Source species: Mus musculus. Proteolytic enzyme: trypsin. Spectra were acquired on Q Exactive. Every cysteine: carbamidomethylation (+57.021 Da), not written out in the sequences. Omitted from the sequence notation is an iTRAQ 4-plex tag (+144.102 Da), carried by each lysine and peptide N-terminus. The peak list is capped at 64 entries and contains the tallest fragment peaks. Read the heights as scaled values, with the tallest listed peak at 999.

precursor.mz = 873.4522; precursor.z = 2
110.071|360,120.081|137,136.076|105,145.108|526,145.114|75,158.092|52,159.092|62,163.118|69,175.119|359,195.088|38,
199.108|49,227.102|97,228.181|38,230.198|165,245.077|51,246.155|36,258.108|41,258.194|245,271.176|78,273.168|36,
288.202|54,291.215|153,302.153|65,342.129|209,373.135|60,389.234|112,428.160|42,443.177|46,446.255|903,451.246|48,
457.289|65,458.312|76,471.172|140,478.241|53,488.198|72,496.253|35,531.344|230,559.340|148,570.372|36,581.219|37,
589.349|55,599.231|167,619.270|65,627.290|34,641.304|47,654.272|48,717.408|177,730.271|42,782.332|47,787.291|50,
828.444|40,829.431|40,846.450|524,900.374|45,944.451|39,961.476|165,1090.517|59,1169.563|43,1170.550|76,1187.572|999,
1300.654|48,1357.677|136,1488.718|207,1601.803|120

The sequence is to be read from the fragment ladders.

The 2+ precursor at m/z 873.4522 corresponds to a neutral mass of 1744.890 Da.

y ladder, read from the C-terminal end, beginning with water plus a proton (19.018):
y1 175.119: +156.101 = R
y2 288.202: +113.083 = L/I
y4 458.312: +170.110 = a mass that would fit A + V, or G + L/I
y5 589.349: +131.037 = M
y6 717.408: +128.059 = Q
y7 846.450: +129.042 = E
y8 961.476: +115.026 = D
y9 1090.517: +129.041 = E
y10 1187.572: +97.055 = P
y11 1300.654: +113.082 = L/I
y12 1357.677: +57.023 = G
y13 1488.718: +131.041 = M
MH+ - last y ion: 257.18 = L/I with the terminal +144.10

Reading the b ions from the N-terminus, with a proton (1.007) as the start:
b1 258.194: +257.187 = L/I with the terminal +144.10
b2 389.234: +131.040 = M
b3 446.255: +57.021 = G
b4 559.340: +113.085 = L/I

Combined: LMGLPEDEQM<170.110>LR. These steps give only the mass of each gap. L stands for leucine or isoleucine, which have the same mass.

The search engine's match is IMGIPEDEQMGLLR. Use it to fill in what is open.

170.110: GL, 170.106 by calculation
Its calculated mass is 1744.897 Da, and the precursor gives 1744.890.

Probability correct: 0.99
Peak labels: 175.119: y1 | 288.202: y2 | 458.312: y4 | 589.349: y5 | 717.408: y6 | 846.450: y7 | 961.476: y8 | 1090.517: y9 | 1187.572: y10 | 1300.654: y11 | 1357.677: y12 | 1488.718: y13 | 258.194: b1 | 389.234: b2 | 446.255: b3 | 559.340: b4 | 158.092: y1-NH3 | 271.176: y2-NH3 | 828.444: y7-H2O | 829.431: y7-NH3 | 944.451: y8-NH3 | 1169.563: y10-H2O | 1170.550: y10-NH3 | 230.198: a1 | 531.344: a4 | 199.108: internal-PE-CO | 227.102: internal-PE | 245.077: internal-ED | 258.108: internal-EQ | 302.153: internal-MGI | 342.129: internal-PED | 373.135: internal-DEQ | 471.172: internal-PEDE | 599.231: internal-PEDEQ | 730.271: internal-PEDEQM | 145.108: whole tag